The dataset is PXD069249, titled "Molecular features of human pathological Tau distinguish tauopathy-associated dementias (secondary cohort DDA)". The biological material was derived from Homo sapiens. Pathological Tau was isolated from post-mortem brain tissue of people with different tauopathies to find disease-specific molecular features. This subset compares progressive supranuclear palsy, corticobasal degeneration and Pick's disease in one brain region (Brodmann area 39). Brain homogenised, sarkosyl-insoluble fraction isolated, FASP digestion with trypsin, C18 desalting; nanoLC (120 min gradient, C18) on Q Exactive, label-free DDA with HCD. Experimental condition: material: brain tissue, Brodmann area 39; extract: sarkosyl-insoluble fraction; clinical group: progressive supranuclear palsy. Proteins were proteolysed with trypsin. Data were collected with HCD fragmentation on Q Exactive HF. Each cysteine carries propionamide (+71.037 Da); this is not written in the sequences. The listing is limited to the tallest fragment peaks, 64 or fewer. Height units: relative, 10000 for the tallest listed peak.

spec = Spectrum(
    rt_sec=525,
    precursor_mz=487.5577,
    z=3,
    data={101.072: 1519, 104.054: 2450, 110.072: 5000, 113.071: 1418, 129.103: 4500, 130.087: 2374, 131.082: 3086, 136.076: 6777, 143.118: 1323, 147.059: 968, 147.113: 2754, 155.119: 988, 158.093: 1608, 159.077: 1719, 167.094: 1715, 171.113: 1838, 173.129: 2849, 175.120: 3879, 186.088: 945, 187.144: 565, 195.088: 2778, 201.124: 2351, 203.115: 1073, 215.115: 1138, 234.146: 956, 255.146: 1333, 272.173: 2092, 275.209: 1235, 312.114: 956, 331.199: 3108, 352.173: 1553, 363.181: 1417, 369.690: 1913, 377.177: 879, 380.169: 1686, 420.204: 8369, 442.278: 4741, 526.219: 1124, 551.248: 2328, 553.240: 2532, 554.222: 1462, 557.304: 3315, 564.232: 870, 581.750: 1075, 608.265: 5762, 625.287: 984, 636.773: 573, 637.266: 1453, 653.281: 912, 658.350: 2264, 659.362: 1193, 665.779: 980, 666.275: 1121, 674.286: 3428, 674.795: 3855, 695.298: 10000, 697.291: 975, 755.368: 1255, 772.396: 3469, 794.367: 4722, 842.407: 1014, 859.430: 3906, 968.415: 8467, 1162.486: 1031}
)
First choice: IGQGHCVSGMGMGR
Conf.: 99%
Elemental formula: C57H97N21O18S3
Calculated mass: 1459.6483 Da
Bond coverage: 12 of 13
Organism: Homo sapiens
Stretches of unproven order: M12-G13
Peaks accounted for: 175.12 y1, 363.18 y3, 420.20 y4, 551.25 y5, 608.27 y6, 695.30 y7, 794.37 y8, 968.42 y9, 553.24 y10^2, 1162.49 y11, 581.75 y11^2, 674.29 y13^2, 171.11 b2, 158.09 y1-NH3, 215.12 y2-NH3, 636.77 y12-H2O^2, 637.27 y12-NH3^2, 665.78 y13-NH3^2, 143.12 a2, 167.09 internal-GH-CO, 186.09 internal-GQ, 195.09 internal-GH, 312.11 internal-HC, 380.17 internal-GQGH, 101.07 Imm-Q, 104.05 Imm-M, 110.07 Imm-H, 666.28 y13-NH3^2 13C